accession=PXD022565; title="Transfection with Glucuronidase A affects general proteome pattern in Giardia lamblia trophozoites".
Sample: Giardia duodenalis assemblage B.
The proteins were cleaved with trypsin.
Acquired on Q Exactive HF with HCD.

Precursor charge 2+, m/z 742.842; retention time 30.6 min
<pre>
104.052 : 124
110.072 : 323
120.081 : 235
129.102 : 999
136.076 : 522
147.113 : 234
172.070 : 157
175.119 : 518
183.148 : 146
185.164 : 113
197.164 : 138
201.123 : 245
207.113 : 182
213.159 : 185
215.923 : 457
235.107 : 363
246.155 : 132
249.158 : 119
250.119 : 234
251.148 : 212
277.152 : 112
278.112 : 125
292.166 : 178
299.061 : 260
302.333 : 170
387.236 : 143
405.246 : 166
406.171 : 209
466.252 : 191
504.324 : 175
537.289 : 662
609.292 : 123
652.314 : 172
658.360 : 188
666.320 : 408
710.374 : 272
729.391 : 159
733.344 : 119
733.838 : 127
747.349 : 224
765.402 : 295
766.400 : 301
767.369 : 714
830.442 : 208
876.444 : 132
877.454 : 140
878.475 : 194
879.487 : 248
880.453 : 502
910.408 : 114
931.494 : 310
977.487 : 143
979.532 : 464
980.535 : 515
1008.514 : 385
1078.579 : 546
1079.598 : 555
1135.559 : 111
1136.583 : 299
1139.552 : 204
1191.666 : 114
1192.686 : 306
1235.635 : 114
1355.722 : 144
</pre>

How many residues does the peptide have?
It contains 14 residues.

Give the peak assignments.
* 175.119 = y1 +R
* 666.320 = y6
* 767.369 = y7 +T
* 880.453 = y8 +L
* 1008.514 = y9 +Q
* 1139.552 = y10 +M
* 172.070 = b2 +GN
* 733.838 = precursor-H2O²⁺
* 104.052 = imm(M)
* 120.081 = imm(F)

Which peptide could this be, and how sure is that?
GNSSMQLTGGFTER (very high, 99%)